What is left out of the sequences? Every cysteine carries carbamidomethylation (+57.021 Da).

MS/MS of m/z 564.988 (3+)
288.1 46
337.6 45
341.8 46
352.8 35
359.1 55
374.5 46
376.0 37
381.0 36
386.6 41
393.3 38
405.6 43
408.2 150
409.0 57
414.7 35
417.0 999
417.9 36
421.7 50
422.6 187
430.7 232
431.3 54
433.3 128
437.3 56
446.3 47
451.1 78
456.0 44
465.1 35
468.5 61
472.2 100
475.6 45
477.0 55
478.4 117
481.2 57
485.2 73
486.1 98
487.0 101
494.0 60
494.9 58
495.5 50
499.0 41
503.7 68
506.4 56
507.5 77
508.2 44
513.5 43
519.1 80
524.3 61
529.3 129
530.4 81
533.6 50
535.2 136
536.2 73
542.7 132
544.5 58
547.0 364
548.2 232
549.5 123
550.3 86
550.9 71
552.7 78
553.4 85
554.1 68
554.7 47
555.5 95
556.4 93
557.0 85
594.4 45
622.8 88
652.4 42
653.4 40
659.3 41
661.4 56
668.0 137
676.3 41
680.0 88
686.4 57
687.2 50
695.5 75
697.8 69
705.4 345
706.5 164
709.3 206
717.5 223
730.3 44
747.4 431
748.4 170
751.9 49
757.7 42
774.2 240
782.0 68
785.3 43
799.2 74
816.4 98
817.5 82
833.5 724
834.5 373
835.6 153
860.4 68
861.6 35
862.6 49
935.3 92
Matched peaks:
m/z 506.4: y4
m/z 705.4: y6
m/z 833.5: y7
m/z 417.0: y7^2
m/z 433.3: b3
m/z 676.3: b5
m/z 747.4: b6
m/z 860.4: b7
m/z 430.7: b7^2
m/z 668.0: b11^2
m/z 717.5: b12^2
m/z 774.2: b13^2
m/z 706.5: y6 M+1
m/z 748.4: b6 M+1
m/z 834.5: y7 M+1
Leading candidate: YLRENAIQQAFVLK
Assignment confidence: 99%
Formula: C78H125N21O21
Explained intensity: 41%
Backbone bonds with an ion: 9 of 13
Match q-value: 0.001
Protein match: Prolyl endopeptidase (Tb11.52.0003, Q382P7)
Protein positions: 692-705
Precursor neutral mass: 1691.942 Da

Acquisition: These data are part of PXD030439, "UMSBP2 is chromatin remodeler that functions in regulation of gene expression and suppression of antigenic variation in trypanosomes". Taxonomy: Trypanosoma brucei. Recorded for this sample: material: cell lysate; treatment: affinity pull-down with TbUMSBP2 bait; extract: high-salt eluate, SDS-PAGE gel band, tryptic digest. Digestion was done with trypsin. Instrument = LTQ Orbitrap; fragmentation = CID. Fragments were measured at unit resolution, so match them within 0.5 m/z.